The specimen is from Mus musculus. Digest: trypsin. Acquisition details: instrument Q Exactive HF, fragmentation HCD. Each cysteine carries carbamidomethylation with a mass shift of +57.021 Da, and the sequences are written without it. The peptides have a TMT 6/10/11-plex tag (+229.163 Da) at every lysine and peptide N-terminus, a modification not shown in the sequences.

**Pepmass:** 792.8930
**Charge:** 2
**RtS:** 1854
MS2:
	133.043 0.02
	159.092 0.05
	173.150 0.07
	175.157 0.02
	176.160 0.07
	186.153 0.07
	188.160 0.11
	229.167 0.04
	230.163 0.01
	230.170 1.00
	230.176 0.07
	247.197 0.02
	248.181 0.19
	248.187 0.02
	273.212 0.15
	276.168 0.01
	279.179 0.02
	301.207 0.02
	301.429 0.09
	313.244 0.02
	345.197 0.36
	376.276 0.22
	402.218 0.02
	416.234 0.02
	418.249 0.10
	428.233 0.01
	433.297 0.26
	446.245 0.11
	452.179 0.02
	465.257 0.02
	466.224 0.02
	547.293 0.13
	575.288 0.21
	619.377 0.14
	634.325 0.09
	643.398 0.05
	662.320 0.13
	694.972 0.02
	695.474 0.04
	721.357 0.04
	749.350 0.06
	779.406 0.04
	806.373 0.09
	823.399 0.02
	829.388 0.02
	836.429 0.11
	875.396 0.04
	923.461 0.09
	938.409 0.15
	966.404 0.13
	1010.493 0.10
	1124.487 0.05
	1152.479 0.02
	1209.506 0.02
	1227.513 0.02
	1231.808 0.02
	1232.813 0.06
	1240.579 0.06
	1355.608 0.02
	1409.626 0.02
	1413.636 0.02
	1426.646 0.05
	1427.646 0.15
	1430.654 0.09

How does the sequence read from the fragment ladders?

Charge 2+ and m/z 792.8930 put the neutral mass of the precursor at 1583.771 Da.

The y ladder begins at 19.018 (water plus a proton) and is read from the C-terminus:
y1 376.276: +357.258 = K(+229.16)
y2 433.297: +57.021 = G
y3 619.377: +186.080 = W
y4 779.406: +160.029 = C(+57.02)
y5 836.429: +57.023 = G
y6 923.461: +87.032 = S
y7 1010.493: +87.032 = S
y9 1240.579: +230.086 = a gap (could be E + T, in either order)
Step from the final y ion to the whole peptide (MH+): 344.20 = D with the terminal +229.16

b series, reading in from the N-terminus, initial value a proton (1.007):
b1 345.197: +344.190 = D with the terminal +229.16
b2 446.245: +101.048 = T
b3 575.288: +129.043 = E
b4 662.320: +87.032 = S
b5 749.350: +87.030 = S
b6 806.373: +57.023 = G
b7 966.404: +160.031 = C(+57.02)
b8 1152.479: +186.075 = W
b9 1209.506: +57.027 = G
Whole peptide (MH+, less water) minus the last b ion: 357.26 = K(+229.16)

The matched peptide is DTESSGCWGK, calculated mass 1583.766 Da.

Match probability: 99%
Ion assignments: 133.04 (Imm-C(cam)); 159.09 (Imm-W); 230.17 (intact tag); 345.20 (b1+); 376.28 (y1+); 418.25 (a2+); 428.23 (b2-H2O+); 433.30 (y2+); 446.25 (b2+); 547.29 (a3+); 575.29 (b3+); 619.38 (y3+); 634.33 (a4+); 662.32 (b4+); 721.36 (a5+); 749.35 (b5+); 779.41 (y4+); 806.37 (b6+); 836.43 (y5+); 923.46 (y6+); 938.41 (a7+); 966.40 (b7+); 1010.49 (y7+); 1124.49 (a8+); 1152.48 (b8+); 1209.51 (b9+); 1240.58 (y9+)